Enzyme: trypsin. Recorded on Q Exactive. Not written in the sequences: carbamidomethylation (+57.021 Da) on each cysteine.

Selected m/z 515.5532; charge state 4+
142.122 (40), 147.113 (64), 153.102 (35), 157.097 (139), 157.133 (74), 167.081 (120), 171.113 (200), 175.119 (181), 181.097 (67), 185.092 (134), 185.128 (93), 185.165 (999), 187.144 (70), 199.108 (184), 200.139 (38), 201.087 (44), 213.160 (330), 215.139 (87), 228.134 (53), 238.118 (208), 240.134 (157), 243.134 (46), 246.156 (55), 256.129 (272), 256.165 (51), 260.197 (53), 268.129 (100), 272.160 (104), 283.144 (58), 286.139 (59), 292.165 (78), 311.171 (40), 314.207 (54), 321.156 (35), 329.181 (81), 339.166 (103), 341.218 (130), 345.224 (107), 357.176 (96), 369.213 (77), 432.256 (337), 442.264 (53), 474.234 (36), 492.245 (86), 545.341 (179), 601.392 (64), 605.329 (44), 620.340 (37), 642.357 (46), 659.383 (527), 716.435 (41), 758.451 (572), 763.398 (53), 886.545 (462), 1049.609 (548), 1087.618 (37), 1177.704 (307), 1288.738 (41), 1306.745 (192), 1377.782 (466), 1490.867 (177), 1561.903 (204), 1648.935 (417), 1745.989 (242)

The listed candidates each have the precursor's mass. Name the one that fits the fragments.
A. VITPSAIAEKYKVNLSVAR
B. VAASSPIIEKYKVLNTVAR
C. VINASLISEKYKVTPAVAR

A
Matching the b and y ions to the spectrum gives 18 for A, 5 for B and 4 for C.

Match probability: 0.99
What each peak is:
| m/z | ion |
|---|---|
| 185.165 | a2 |
| 758.451 | y7 |
| 1049.609 | y9 |
| 659.383 | y6 |
| 1377.782 | y12 |
| 886.545 | y8 |
| 1648.935 | y15 |
| 432.256 | y4 |
| 213.160 | b2 |
| 1177.704 | y10 |
| 256.129 | PSA internal |
| 1745.989 | y16 |
| 238.118 | PSA-H2O internal |
| 1561.903 | y14 |
| 171.113 | VA internal |
| 1306.745 | y11 |
| 199.108 | TP internal |
| 175.119 | y1 |
| 545.341 | y5 |
| 1490.867 | y13 |
| 157.097 | PS-CO internal |
| 185.092 | PS internal |
| 167.081 | PS-H2O internal |
| 345.224 | y3 |
| 272.160 | SAI internal |
| 268.129 | TPS-H2O internal |
| 357.176 | TPSA internal |
| 185.128 | AI internal |
| 215.139 | IT internal |
| 492.245 | AEKY internal |
| 329.181 | AEK internal |
| 292.165 | KY internal |
| 369.213 | PSAI internal |
| 157.133 | AI-CO internal |
| 187.144 | IT-CO internal |
| 181.097 | TP-H2O internal |
| 286.139 | TPS internal |
| 246.156 | y2 |
| 314.207 | b3 |
| 228.134 | NL internal |
| 442.264 | IAEK internal |
| 256.165 | AIA internal |
| 642.357 | y6-NH3 |
| 201.087 | AE internal |
| 1288.738 | y11-H2O |
| 311.171 | AEK-H2O internal |
| 200.139 | NL-CO internal |